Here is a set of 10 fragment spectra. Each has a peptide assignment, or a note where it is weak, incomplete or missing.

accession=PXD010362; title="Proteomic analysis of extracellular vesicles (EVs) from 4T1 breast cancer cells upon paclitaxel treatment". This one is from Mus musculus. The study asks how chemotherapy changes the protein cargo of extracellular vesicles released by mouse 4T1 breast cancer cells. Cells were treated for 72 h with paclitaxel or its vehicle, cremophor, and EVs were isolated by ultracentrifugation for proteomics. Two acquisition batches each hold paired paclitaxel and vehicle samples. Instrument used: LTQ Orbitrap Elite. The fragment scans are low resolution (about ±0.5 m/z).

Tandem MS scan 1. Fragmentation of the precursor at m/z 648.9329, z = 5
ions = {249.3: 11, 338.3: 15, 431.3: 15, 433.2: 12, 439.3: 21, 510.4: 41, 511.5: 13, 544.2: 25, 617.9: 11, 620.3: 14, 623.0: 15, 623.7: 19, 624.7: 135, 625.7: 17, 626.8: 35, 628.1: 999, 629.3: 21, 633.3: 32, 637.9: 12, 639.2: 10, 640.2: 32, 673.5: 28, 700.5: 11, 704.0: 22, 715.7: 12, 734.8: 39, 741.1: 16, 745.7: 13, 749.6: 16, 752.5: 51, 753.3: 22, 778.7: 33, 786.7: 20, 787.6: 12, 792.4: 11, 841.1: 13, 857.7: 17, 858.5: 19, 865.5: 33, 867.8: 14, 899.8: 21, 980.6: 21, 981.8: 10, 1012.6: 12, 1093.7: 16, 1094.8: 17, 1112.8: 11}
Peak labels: none
Best match: not identified

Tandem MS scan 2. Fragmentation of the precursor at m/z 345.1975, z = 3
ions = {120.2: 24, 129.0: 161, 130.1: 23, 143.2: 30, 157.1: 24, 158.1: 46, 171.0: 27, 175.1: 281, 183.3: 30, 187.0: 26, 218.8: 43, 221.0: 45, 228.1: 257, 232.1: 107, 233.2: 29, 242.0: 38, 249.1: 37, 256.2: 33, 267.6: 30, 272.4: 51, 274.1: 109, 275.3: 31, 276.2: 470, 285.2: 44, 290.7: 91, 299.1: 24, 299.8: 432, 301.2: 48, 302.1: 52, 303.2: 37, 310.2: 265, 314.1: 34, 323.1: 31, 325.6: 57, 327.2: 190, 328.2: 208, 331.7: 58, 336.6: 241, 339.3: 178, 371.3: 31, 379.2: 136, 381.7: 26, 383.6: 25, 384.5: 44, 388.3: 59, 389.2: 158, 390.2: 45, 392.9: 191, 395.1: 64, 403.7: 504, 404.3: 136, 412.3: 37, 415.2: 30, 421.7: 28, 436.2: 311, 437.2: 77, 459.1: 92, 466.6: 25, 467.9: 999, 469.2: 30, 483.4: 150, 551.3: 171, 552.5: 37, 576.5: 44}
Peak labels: none
Best match: no confident match

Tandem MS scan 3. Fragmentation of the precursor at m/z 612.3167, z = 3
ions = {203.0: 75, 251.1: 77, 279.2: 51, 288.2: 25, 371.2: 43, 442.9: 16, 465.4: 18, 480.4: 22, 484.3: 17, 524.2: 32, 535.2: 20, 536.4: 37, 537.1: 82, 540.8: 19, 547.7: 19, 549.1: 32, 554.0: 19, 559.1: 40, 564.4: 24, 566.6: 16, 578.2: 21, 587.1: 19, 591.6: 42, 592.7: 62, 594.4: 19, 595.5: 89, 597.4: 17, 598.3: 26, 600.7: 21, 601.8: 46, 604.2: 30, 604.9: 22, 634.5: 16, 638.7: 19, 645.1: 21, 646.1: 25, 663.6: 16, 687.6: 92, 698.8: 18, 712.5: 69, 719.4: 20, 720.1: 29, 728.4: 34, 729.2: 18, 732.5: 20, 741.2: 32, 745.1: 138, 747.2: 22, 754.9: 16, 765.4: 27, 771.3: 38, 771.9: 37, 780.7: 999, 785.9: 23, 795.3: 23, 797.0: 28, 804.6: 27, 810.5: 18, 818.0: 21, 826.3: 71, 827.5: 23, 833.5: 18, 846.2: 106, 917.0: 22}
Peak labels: none
Best match: unknown

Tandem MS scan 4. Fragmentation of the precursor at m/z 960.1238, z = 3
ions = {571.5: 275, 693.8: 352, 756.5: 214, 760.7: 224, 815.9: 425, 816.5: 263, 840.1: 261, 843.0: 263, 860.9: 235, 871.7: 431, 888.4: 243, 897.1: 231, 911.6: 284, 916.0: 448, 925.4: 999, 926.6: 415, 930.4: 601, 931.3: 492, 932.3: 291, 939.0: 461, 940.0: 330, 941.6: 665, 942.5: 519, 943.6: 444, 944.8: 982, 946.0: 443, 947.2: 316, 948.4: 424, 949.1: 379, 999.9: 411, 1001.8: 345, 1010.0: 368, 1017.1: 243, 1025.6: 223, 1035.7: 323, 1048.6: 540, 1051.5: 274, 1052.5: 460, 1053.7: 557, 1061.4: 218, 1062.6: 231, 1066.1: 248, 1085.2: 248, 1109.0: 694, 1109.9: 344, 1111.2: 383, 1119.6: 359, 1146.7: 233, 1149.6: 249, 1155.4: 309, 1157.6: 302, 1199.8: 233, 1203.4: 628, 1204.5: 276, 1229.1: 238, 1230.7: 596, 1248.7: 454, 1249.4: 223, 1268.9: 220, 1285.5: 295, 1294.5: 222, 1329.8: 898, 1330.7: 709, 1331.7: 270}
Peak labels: none
Best match: not identified

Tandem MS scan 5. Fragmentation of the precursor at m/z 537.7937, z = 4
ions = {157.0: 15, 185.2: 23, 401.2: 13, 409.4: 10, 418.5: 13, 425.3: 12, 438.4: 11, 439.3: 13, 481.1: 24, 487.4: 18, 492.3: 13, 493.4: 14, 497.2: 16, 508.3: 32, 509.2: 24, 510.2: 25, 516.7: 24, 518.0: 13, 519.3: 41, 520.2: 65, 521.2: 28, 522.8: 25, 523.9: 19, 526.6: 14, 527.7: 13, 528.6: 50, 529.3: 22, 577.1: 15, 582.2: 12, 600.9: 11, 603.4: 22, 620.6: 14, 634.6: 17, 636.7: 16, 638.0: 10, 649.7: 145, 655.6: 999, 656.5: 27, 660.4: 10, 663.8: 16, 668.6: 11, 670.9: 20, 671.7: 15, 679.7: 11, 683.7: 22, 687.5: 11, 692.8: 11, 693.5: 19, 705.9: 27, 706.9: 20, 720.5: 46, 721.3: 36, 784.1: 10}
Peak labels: none
Best match: unassigned

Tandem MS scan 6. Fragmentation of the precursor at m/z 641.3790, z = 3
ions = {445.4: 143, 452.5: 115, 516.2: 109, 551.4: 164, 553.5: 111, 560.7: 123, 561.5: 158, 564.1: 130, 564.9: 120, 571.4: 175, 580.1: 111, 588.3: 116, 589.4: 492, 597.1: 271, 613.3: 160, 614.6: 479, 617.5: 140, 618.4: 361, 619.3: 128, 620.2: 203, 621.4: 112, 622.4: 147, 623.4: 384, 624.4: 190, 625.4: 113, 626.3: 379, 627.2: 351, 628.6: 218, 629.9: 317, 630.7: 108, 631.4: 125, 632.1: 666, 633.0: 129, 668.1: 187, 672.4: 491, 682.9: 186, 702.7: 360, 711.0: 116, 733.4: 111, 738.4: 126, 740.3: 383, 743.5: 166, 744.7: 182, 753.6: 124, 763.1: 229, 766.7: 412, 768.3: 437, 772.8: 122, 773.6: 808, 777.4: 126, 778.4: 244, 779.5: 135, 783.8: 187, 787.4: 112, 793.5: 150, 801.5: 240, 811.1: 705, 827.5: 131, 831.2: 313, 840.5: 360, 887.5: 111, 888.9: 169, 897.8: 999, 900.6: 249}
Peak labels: none
Best match: no peptide assigned

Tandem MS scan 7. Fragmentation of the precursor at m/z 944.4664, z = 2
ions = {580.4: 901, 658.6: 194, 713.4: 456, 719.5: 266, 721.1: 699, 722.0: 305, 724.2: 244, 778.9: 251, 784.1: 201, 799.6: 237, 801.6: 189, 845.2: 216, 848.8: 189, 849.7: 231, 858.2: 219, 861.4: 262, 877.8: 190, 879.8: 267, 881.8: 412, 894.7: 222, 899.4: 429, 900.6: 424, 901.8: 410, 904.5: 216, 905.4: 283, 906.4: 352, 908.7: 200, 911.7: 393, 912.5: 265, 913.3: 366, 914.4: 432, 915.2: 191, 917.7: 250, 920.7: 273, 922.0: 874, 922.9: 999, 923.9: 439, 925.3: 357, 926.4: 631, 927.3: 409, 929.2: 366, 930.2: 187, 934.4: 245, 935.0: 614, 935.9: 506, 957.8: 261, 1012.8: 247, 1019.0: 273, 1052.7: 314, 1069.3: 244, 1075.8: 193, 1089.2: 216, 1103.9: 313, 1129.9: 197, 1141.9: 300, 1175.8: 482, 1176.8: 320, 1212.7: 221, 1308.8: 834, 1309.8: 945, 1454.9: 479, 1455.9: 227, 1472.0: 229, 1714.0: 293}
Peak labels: none
Best match: unassigned

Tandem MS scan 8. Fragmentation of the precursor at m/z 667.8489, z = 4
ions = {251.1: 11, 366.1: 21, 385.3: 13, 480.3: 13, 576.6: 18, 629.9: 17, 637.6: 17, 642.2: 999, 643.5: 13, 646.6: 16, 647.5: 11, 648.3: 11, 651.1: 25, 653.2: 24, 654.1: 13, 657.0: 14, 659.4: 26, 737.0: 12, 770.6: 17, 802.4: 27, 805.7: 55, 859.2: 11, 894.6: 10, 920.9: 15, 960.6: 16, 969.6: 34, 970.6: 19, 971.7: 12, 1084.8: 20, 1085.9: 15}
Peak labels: none
Best match: no confident match

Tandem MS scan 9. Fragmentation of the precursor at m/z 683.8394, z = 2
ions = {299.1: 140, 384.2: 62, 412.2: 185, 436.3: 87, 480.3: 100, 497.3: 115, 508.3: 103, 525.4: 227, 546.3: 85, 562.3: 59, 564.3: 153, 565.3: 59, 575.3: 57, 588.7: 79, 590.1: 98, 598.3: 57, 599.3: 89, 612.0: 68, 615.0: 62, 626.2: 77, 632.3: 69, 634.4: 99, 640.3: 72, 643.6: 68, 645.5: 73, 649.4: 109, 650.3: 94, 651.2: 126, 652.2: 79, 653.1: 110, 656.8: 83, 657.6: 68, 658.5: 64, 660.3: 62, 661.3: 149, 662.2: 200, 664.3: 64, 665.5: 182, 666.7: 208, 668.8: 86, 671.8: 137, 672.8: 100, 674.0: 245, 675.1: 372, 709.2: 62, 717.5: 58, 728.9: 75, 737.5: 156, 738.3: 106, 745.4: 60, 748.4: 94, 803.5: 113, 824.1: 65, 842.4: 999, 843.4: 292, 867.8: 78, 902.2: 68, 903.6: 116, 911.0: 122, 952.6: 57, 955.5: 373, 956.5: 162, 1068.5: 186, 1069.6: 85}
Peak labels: none
Best match: no reliable match

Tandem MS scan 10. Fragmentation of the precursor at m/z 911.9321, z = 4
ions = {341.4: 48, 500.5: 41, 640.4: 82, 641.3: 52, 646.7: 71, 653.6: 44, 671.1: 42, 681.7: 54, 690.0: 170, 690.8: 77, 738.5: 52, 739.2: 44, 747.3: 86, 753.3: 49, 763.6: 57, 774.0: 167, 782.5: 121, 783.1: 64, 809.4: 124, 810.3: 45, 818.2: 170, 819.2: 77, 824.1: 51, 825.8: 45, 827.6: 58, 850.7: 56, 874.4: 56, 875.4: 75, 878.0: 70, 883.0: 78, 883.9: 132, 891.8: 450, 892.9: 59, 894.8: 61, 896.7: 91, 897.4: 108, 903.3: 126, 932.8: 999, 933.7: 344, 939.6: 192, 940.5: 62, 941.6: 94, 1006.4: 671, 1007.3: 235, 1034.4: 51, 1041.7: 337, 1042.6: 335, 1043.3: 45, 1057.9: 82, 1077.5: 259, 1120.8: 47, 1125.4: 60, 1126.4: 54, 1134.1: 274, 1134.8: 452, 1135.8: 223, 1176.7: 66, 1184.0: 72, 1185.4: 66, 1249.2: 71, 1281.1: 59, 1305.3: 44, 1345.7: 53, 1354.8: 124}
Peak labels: none
Best match: unidentified